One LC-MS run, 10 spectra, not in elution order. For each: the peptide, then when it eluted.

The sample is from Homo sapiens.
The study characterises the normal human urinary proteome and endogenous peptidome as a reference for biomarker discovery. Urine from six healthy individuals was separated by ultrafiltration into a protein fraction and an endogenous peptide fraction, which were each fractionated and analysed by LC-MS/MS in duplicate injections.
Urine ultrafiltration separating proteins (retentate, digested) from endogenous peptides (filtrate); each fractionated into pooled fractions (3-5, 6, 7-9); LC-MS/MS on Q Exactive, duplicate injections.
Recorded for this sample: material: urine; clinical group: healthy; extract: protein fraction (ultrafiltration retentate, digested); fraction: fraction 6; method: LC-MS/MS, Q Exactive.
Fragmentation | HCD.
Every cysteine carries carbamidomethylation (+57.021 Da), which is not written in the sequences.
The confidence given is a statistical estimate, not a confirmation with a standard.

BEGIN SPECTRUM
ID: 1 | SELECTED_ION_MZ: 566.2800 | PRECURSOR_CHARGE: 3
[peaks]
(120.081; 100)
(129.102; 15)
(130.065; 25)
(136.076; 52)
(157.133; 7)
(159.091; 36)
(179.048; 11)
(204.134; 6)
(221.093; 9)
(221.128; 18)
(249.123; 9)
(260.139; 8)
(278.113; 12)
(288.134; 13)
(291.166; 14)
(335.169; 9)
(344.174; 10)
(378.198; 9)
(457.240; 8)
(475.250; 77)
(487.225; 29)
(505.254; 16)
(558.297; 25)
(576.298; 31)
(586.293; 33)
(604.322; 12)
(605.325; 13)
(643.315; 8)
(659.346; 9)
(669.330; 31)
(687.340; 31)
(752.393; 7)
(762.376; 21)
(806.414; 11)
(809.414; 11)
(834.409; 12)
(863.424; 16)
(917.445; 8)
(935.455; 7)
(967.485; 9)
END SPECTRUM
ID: RDASGVTFTWTPSSGK
Reliability: 0.99
What each peak is:
F immonium	120.08
y(5)	475.25
W immonium	159.09
b(6)	586.29
b(7)-H2O	669.33
y(6)	576.30
b(7)	687.34
b(5)	487.23
a(6)	558.30
y(7)	762.38
TF-CO internal	221.13
y(8)	863.42
y(1)-H2O	129.10
y(3)	291.17
TW internal	288.13
b(8)	834.41
a(8)	806.41
b(7)++	344.17
a(7)	659.35
b(7)-H2O++	335.17
TF internal	249.12
y(4)	378.20
b(9)-H2O	917.45
y(5)-H2O	457.24
TW-CO internal	260.14
b(9)	935.46
y(2)	204.13
RT (min): 29.4

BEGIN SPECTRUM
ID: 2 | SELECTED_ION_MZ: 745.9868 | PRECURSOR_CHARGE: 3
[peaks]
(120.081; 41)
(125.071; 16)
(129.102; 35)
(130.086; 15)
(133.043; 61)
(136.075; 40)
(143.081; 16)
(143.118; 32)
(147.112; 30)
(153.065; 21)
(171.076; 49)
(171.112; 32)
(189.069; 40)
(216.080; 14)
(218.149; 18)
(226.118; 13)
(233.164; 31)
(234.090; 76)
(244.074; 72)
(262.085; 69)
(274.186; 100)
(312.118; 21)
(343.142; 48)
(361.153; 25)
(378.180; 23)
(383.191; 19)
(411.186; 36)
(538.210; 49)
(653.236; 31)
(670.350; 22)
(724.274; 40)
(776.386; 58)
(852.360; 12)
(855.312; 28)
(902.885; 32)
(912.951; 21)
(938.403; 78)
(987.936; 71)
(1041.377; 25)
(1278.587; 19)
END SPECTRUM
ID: CTVATLRETYGEMADCCAK
Reliability: 0.99
What each peak is:
y(16)++	938.40
a(2)	234.09
b(2)-H2O	244.07
y(17)++	987.94
b(2)	262.09
a(1)	133.04
y(4)	538.21
b(3)-H2O	343.14
Y immonium	136.08
y(6)	724.27
y(1)-H2O	129.10
VA internal	171.11
VA-CO internal	143.12
y(15)++	902.89
y(5)	653.24
y(1)	147.11
y(7)	855.31
b(3)	361.15
y(9)	1041.38
y(3)	378.18
y(2)	218.15
y(1)-NH3	130.09
y(14)++	852.36
RT (min): 28.9

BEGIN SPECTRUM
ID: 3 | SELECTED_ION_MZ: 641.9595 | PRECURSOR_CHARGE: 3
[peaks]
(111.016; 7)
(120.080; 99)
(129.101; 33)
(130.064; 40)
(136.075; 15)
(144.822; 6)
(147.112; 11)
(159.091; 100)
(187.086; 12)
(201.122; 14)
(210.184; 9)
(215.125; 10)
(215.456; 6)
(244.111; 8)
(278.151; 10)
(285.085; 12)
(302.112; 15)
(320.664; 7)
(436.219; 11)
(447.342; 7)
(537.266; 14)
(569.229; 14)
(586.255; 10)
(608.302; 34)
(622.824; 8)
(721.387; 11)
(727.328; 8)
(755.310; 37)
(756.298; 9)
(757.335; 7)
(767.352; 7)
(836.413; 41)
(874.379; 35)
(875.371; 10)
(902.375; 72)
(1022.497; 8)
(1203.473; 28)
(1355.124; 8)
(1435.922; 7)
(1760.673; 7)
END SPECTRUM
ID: (pyro)-QGDREWFWDLATGTMK
Reliability: 0.99
What each peak is:
W immonium	159.09
F immonium	120.08
b(7)	902.38
y(8)	836.41
b(6)	755.31
a(7)	874.38
y(6)	608.30
y(1)-H2O	129.10
b(9)	1203.47
WD internal	302.11
y(5)	537.27
b(5)	569.23
y(4)	436.22
y(7)	721.39
y(1)	147.11
y(2)	278.15
y(9)	1022.50
RT (min): 48.5

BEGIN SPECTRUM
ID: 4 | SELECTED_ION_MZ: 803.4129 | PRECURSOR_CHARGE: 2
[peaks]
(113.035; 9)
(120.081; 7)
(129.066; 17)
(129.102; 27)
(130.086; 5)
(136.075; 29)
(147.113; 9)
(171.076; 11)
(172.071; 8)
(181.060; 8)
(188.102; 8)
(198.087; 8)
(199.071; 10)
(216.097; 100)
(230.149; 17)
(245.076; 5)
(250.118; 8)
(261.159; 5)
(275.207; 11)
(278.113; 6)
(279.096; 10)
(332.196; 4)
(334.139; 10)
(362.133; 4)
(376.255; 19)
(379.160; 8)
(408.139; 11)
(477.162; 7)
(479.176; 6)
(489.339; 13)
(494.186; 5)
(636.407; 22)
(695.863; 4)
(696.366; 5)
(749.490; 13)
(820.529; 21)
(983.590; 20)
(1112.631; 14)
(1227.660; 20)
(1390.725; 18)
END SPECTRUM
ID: TNYDEYAIFLTKK
Reliability: 0.99
What each peak is:
b(2)	216.10
Y immonium	136.08
y(1)-H2O	129.10
y(5)	636.41
y(7)	820.53
y(8)	983.59
y(10)	1227.66
y(3)	376.26
y(11)	1390.73
TK internal	230.15
y(9)	1112.63
y(4)	489.34
y(6)	749.49
y(2)	275.21
YDE internal	408.14
b(2)-NH3	199.07
YD internal	279.10
y(1)	147.11
a(2)	188.10
b(3)	379.16
NY-CO internal	250.12
b(2)-H2O	198.09
F immonium	120.08
b(4)-NH3	477.16
DEYA internal	479.18
NY internal	278.11
b(4)	494.19
y(1)-NH3	130.09
DE internal	245.08
IF internal	261.16
y(11)++ iso1	696.37
AIF internal	332.20
y(11)++	695.86
b(3)-NH3	362.13
RT (min): 34.7

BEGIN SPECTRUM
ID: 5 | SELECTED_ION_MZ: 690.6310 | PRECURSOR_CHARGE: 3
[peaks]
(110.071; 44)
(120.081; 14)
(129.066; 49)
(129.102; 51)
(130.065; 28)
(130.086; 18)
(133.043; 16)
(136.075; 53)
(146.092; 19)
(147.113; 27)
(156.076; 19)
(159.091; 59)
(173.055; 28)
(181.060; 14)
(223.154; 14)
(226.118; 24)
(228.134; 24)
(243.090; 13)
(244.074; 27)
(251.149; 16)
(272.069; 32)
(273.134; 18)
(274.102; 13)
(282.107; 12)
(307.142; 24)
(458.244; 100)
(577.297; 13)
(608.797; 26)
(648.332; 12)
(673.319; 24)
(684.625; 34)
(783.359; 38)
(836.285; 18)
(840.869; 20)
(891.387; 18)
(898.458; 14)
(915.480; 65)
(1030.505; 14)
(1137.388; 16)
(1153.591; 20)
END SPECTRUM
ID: QCTDGYEWDPVRQQCK
Reliability: 0.99
What each peak is:
y(7)++	458.24
y(7)	915.48
W immonium	159.09
Y immonium	136.08
y(1)-H2O	129.10
y(12)++	783.36
prec-H2O+++	684.63
b(2)-NH3	272.07
DG internal	173.06
y(1)	147.11
y(9)++	608.80
y(2)	307.14
y(10)++	673.32
y(13)++	840.87
b(7)-H2O	836.29
y(1)-NH3	130.09
C(cam) immonium	133.04
b(9)-H2O	1137.39
y(8)	1030.51
y(7)-NH3	898.46
TDG internal	274.10
RT (min): 26.6

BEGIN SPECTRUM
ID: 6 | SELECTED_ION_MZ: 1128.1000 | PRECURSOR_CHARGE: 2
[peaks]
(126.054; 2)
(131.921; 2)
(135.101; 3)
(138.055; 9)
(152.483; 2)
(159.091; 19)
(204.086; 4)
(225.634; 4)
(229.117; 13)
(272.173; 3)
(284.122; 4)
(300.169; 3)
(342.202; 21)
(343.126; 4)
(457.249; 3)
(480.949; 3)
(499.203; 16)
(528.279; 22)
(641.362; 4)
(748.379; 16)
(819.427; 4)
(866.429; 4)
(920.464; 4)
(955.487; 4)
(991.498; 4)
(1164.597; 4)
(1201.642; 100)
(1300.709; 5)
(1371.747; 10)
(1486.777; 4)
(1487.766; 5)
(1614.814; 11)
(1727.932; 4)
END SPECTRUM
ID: DLLWLQDAVPLATAPGHGPQR
Reliability: 0.99
What each peak is:
y(12)	1201.64
b(4)	528.28
b(3)	342.20
W immonium	159.09
y(7)	748.38
b(2)	229.12
y(16)	1614.81
y(14)	1371.75
y(13)	1300.71
b(5)	641.36
y(8)	819.43
y(17)	1727.93
b(7)-H2O	866.43
y(15)	1486.78
y(9)	920.46
y(10)	991.50
b(8)	955.49
y(4)	457.25
LW internal	300.17
LW-CO internal	272.17
RT (min): 45.4

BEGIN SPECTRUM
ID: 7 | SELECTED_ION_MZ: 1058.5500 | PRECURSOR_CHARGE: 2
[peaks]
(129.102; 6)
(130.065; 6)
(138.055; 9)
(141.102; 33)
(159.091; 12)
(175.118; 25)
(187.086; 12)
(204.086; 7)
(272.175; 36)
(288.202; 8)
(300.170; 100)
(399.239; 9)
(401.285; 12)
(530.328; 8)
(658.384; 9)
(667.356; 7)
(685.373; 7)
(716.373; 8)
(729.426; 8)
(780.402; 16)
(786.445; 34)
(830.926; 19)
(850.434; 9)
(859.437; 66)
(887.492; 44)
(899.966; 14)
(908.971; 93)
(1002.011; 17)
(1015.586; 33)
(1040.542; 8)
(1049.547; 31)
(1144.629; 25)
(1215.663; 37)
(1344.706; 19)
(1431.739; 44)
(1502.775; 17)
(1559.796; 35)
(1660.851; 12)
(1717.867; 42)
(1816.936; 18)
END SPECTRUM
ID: LWVGTGASEAEKTGAQELLR
Reliability: 0.90
What each peak is:
b(2)	300.17
y(18)++	908.97
y(17)++	859.44
y(13)	1431.74
y(8)	887.49
y(17)	1717.87
y(11)	1215.66
a(2)	272.18
y(15)	1559.80
y(7)	786.45
y(9)	1015.59
prec-H2O++	1049.55
y(10)	1144.63
y(1)	175.12
y(16)++	830.93
y(12)	1344.71
y(18)	1816.94
y(19)++	1002.01
y(14)	1502.78
y(15)++	780.40
y(18)-H2O++	899.97
y(3)	401.29
W immonium	159.09
y(16)	1660.85
b(3)	399.24
y(5)	658.38
y(17)-H2O++	850.43
y(6)	729.43
y(13)++	716.37
y(2)	288.20
y(4)	530.33
b(7)-H2O	667.36
RT (min): 34.0

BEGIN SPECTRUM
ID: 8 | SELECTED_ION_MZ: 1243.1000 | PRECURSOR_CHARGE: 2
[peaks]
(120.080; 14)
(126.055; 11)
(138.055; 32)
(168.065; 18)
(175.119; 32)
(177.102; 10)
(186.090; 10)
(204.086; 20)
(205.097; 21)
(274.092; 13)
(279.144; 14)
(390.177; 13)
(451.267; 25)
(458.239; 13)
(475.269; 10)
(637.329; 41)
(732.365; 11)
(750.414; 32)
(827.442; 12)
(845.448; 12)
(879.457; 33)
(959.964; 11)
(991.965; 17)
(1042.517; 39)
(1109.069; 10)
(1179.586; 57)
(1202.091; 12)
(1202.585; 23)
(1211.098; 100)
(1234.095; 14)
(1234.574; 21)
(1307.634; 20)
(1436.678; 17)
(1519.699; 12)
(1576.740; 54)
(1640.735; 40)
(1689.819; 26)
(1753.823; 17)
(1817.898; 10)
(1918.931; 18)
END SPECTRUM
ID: GFGQLTQLGM(ox)EQHYELGEYIR
Reliability: 0.99
What each peak is:
prec-CH4SO++	1211.10
y(9)	1179.59
y(13)-CH4SO	1576.74
y(5)	637.33
y(13)	1640.74
y(8)	1042.52
y(7)	879.46
y(1)	175.12
y(6)	750.41
y(14)-CH4SO	1689.82
y(3)	451.27
prec-NH3++	1234.57
b(2)	205.10
y(10)	1307.63
y(16)-CH4SO	1918.93
y(16)++	991.97
y(11)	1436.68
y(14)	1753.82
F immonium	120.08
prec-H2O++	1234.10
b(4)	390.18
b(8)-H2O	827.44
b(8)	845.45
y(16)-CH4SO++	959.96
b(7)	732.37
a(2)	177.10
RT (min): 38.6

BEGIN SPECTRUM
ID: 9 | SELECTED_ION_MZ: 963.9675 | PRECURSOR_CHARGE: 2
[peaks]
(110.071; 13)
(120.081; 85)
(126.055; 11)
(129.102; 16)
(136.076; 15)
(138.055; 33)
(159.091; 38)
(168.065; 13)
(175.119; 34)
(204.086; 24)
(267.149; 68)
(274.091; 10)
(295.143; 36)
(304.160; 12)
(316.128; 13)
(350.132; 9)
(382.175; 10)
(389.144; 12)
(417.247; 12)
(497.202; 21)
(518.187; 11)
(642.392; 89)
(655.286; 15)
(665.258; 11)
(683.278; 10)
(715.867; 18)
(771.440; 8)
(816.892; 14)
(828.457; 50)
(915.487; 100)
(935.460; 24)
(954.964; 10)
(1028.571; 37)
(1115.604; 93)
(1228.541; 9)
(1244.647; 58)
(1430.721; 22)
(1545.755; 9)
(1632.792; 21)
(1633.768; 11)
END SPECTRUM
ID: FFSDWESLSGEPKLER
Reliability: 0.99
What each peak is:
y(8)	915.49
y(10)	1115.60
y(5)	642.39
F immonium	120.08
a(2)	267.15
y(11)	1244.65
y(7)	828.46
W immonium	159.09
y(9)	1028.57
b(2)	295.14
y(1)	175.12
y(12)	1430.72
b(4)	497.20
y(14)	1632.79
y(12)++	715.87
a(5)	655.29
y(14)++	816.89
WE internal	316.13
y(2)	304.16
y(3)	417.25
SDW internal	389.14
SDWE internal	518.19
b(5)	683.28
prec-H2O++	954.96
b(3)	382.18
y(13)	1545.76
FSD internal	350.13
y(6)	771.44
RT (min): 37.2

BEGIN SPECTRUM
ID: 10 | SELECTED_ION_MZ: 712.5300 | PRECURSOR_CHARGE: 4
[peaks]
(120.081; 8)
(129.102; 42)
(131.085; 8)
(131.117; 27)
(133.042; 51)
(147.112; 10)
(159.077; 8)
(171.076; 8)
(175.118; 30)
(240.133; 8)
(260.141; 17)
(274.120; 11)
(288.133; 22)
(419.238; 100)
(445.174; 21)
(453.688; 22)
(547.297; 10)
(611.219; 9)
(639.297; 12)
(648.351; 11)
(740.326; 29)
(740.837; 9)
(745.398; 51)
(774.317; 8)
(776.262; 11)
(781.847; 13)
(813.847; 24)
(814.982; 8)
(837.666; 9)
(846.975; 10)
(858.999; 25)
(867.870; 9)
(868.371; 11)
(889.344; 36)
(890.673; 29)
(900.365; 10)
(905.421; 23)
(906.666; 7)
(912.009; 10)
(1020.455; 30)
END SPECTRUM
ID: LCDRDNDCGDM(ox)SDEKDCPTQPFR
Reliability: 0.99
What each peak is:
y(3)	419.24
C(cam) immonium	133.04
y(6)	745.40
b(7)	889.34
y(8)	1020.46
y(1)	175.12
y(12)++	740.33
y(13)++	813.85
y(7)	905.42
b(7)++	445.17
y(13)-CH4SO++	781.85
y(10)++	639.30
b(2)	274.12
y(5)	648.35
y(4)	547.30
y(22)+++	912.01
b(10)++	611.22
F immonium	120.08
b(6)	774.32
RT (min): 19.9